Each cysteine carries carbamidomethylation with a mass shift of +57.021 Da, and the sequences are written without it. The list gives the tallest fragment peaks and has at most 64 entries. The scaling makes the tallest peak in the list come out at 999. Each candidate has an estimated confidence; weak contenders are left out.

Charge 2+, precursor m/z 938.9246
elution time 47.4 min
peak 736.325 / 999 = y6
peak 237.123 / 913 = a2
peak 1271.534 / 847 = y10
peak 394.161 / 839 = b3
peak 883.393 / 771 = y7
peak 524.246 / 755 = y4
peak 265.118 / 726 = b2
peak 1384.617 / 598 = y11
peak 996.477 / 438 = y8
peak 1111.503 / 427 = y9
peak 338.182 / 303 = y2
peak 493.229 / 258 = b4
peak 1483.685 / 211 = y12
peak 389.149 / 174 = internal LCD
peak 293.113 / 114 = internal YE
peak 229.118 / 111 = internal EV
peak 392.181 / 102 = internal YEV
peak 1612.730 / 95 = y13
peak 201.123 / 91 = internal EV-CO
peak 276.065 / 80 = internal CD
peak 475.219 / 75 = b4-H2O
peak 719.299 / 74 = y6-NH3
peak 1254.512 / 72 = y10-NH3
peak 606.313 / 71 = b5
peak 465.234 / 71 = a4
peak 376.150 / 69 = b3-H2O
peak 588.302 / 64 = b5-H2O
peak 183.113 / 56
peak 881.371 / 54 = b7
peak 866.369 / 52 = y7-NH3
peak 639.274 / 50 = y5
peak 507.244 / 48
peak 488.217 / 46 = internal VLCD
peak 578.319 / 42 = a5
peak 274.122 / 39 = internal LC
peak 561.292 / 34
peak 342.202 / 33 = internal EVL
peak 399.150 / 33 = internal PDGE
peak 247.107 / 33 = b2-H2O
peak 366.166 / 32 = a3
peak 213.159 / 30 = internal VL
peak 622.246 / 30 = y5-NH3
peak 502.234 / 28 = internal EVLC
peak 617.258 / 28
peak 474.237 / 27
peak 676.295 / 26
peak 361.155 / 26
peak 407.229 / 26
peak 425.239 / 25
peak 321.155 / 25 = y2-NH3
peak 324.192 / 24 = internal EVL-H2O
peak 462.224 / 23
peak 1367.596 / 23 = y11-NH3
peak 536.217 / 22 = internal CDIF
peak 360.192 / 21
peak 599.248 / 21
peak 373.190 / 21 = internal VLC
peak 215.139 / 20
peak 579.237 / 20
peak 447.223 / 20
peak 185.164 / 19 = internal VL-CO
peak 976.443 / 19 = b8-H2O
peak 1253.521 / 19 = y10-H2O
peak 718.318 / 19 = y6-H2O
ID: TYEVLCDIFPDGEYR [secure, 99%]
Mods: only the fixed ones | Intensity explained: 96% | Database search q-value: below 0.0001 | Organism: Chaetomium thermophilum | Order taken from the database: T1-Y2, G12-E13, Y14-R15

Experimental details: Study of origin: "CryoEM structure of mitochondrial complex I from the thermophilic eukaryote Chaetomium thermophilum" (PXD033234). The sample was sourced from Thermochaetoides thermophila. Experimental condition: material: purified mitochondrial complex I. Protease: trypsin. The mass spectrometer used was Orbitrap Fusion Lumos, with HCD as the fragmentation method.